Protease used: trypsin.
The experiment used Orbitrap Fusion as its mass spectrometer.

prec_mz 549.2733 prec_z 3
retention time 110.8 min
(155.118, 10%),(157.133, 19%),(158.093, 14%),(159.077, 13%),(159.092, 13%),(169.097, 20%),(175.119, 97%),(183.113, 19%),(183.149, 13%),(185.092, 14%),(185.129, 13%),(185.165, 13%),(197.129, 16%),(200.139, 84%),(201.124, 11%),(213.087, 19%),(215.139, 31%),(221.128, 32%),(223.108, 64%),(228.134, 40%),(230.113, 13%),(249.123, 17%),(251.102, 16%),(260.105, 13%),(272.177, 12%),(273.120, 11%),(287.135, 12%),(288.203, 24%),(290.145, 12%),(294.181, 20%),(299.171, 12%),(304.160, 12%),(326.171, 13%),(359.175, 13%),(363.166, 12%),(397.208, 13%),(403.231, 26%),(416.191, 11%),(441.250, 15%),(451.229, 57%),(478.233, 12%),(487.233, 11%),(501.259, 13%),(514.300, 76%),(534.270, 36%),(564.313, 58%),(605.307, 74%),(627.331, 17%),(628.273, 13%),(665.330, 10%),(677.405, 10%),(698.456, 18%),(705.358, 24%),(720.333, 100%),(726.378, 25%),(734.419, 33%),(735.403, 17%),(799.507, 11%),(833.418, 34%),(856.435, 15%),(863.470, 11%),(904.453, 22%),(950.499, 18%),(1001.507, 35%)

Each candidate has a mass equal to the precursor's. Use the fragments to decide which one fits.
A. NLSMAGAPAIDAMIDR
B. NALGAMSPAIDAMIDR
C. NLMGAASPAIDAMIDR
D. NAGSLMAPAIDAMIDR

C = NLMGAASPAIDAMIDR. Count of matched b and y ions: 11 for A, 11 for B, 14 for C and 10 for D.

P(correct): 99%
Ions assigned: 720.333 y6, 175.119 y1, 200.139 a2, 605.307 y5, 228.134 b2, 534.270 y4, 1001.507 y9, 833.418 y7, 403.231 y3, 904.453 y8, 169.097 int. PA, 157.133 int. AI-CO, 185.092 int. SP, 158.093 y1-NH3, 397.208 int. PAID, 185.129 int. AI, 230.113 int. AAS, 260.105 int. MGA, 501.259 y9 2+, 628.273 b7-NH3, 359.175 b3, 159.077 int. AS, 287.135 int. GAAS, 290.145 y2, 487.233 b5, 273.120 y2-NH3, 416.191 b4